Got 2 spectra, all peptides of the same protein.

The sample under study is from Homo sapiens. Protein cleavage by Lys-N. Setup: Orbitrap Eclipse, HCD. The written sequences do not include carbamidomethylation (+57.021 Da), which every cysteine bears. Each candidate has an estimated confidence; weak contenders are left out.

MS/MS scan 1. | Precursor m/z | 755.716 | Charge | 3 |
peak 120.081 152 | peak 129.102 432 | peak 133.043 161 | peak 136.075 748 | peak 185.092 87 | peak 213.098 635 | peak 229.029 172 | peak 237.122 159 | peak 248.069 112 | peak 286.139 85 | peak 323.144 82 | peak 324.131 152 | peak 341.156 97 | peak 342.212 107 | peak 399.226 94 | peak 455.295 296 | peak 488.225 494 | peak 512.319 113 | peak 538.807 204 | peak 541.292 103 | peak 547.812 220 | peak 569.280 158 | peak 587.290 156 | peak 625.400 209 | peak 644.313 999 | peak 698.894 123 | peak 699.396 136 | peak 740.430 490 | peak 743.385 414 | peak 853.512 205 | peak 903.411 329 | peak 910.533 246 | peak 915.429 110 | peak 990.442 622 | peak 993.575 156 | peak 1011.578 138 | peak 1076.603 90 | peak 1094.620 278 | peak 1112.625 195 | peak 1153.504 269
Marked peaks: 213.098 = y2+ | 341.156 = y3+ | 488.225 = y4+ | 587.290 = y5+ | 644.313 = y6+ | 743.385 = y7+ | 903.411 = y8+ | 990.442 = y9+ | 1153.504 = y10+ | 342.212 = b4+ | 455.295 = b5+ | 512.319 = b6+ | 625.400 = b7+ | 740.430 = b8+ | 853.512 = b9+ | 910.533 = b10+ | 1011.578 = b11+ | 1112.625 = b12+ | 323.144 = y3-H2O+ | 324.131 = y3-NH3+ | 993.575 = b11-H2O+ | 1094.620 = b12-H2O+ | 547.812 = b12-H2O++ | 248.069 = SC internal | 286.139 = GID internal | 399.226 = IGID internal | 120.081 = Imm-F | 133.043 = Imm-C(cam) | 136.075 = Imm-Y
Shortlist:
1) KAAAIGIDLGTTYSCVGVFQHG [99%]

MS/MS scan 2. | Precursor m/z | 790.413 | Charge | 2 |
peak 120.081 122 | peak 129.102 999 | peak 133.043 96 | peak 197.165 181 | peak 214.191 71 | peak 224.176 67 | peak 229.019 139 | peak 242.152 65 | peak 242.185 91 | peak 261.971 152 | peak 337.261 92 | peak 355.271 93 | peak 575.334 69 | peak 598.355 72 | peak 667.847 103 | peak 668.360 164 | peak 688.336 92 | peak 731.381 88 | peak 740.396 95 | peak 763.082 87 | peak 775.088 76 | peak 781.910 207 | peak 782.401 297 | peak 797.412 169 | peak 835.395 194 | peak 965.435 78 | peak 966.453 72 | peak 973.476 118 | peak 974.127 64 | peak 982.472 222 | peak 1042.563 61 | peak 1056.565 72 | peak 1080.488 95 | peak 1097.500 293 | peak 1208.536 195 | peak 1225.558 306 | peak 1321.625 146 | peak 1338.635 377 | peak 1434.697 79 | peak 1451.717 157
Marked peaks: 688.336 = y6+ | 835.395 = y7+ | 982.472 = y8+ | 1097.500 = y9+ | 1225.558 = y10+ | 1338.635 = y11+ | 1451.717 = y12+ | 242.185 = b2+ | 355.271 = b3+ | 598.355 = b5+ | 667.847 = b11++ | 965.435 = y8-NH3+ | 1080.488 = y9-NH3+ | 1208.536 = y10-NH3+ | 1321.625 = y11-NH3+ | 1434.697 = y12-NH3+ | 224.176 = b2-H2O+ | 337.261 = b3-H2O+ | 214.191 = a2+ | 781.910 = parent-NH3++ | 120.081 = Imm-F
Shortlist:
1) KLLQDFFNGRDLN [99%]

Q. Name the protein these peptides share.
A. Heat shock 70 kDa protein 1A (HSPA1A, P0DMV8).

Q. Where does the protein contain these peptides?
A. KAAAIGIDLGTTYSCVGVFQHG (3-24), KLLQDFFNGRDLN (348-360).

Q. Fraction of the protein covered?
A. 5% (35 of 641 residues).